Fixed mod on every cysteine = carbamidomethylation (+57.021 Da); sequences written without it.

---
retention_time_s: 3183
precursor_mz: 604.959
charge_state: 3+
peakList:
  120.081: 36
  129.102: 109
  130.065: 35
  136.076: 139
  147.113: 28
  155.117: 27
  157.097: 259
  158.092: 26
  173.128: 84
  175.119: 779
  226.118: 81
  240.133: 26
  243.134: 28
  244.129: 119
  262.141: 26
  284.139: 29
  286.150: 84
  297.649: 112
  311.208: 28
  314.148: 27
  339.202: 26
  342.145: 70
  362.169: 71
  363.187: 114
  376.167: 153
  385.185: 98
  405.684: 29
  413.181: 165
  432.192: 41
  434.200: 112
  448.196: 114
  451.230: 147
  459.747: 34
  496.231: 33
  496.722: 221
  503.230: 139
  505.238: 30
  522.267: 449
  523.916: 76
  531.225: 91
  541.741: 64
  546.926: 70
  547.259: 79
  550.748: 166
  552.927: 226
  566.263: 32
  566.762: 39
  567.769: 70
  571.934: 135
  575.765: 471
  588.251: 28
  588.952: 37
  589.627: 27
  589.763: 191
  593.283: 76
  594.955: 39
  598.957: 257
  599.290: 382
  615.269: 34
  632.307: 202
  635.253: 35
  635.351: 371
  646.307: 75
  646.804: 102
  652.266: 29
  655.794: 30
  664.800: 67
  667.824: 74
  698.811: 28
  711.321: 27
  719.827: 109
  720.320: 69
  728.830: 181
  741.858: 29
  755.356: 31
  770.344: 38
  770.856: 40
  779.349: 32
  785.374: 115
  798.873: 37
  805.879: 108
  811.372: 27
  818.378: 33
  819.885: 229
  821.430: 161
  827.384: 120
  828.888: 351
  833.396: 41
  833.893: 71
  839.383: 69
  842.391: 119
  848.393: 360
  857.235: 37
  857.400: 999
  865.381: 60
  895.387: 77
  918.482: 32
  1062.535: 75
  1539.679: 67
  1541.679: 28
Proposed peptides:
#1 VGSIQVESGPWLAFER, carrying a calcium ion in place of two protons (+37.947 Da) at an undetermined site	0.90
Protein match: Beta-crystallin B3 (CRYBB3, P19141)
Position in protein: 56-71
Taxon: Bos taurus
Measured neutral mass: 1811.855 Da
What each peak is: 120.08 imm. F, 129.10 a2, 157.10 b2, 158.09 y1-NH3, 175.12 y1, 226.12 y3^2+, 244.13 b3, 284.14 internal PW, 286.15 y2-H2O, 339.20 b4-H2O, 434.20 y3-NH3, 451.23 y3, 459.75 y7^2+, 505.24 y4-NH3, 522.27 y4, 523.92 y13^3+, 552.93 y14^3+, 571.93 y15^3+, 598.96 precursor-H2O^3+, 599.29 precursor-H2O^3+ iso1, 615.27 y10^2+, 635.35 y5, 655.79 y11-H2O^2+, 664.80 y11^2+, 719.83 y12-H2O^2+, 720.32 y12-NH3^2+, 728.83 y12^2+, 785.37 y13^2+, 819.89 y14-H2O^2+, 821.43 y6, 828.89 y14^2+, 848.39 y15-H2O^2+, 857.40 y15^2+, 895.39 b9, 918.48 y7, 1062.54 y9

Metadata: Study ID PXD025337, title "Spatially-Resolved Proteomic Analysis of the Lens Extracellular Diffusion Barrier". Sample organism: Bos taurus. Experimental condition: material: lens cortex (laser capture microdissected). Proteins were subjected to digestion with trypsin. Instrument used: Q Exactive Plus. Fragmentation used: HCD.